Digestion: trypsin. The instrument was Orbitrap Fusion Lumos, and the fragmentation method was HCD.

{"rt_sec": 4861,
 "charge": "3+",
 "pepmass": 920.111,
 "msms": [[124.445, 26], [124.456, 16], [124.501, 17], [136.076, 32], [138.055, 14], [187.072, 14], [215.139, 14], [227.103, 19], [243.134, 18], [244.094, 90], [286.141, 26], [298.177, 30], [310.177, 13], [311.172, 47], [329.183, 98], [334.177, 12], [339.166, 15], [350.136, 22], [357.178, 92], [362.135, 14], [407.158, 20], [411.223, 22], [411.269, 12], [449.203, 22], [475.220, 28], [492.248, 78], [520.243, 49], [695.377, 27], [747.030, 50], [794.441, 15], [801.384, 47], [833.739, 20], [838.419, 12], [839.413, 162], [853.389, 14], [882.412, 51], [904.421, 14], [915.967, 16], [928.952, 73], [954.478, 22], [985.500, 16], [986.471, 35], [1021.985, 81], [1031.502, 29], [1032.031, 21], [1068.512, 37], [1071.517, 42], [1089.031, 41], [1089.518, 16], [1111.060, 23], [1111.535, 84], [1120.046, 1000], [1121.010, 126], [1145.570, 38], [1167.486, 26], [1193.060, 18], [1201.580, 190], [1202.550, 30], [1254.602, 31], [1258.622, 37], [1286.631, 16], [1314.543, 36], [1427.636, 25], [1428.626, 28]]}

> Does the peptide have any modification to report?
Yes - carbamidomethylation on C17.

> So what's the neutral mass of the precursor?
That works out to 2757.311 Da: (m/z − 1.00728) × 3.

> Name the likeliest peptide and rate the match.
ADGLYPVADNRNAFWNC[Carbamidomethyl]VNGITYK - 0.99

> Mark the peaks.
136.076: immonium Y | 187.072: b2 | 215.139: int(IT) | 244.094: b3 | 286.141: int(DGL) | 310.177: y2 | 329.183: a4 | 334.177: int(GLY) | 339.166: b4-H2O | 357.178: b4 | 411.223: y3 | 449.203: int(DGLY) | 492.248: a5 | 520.243: b5 | 695.377: y6 | 794.441: y7 | 928.952: y15++ | 954.478: y8 | 986.471: y16++ | 1021.985: y17++ | 1068.512: y9 | 1071.517: y18++ | 1111.535: y19-NH3++ | 1120.046: y19++ | 1193.060: y20-NH3++ | 1201.580: y20++ | 1254.602: y10 | 1258.622: a12 | 1286.631: b12

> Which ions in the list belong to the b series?
b2, b3, b4, b5 and b12.

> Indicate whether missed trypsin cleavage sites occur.
Yes: after R11 (1 in all).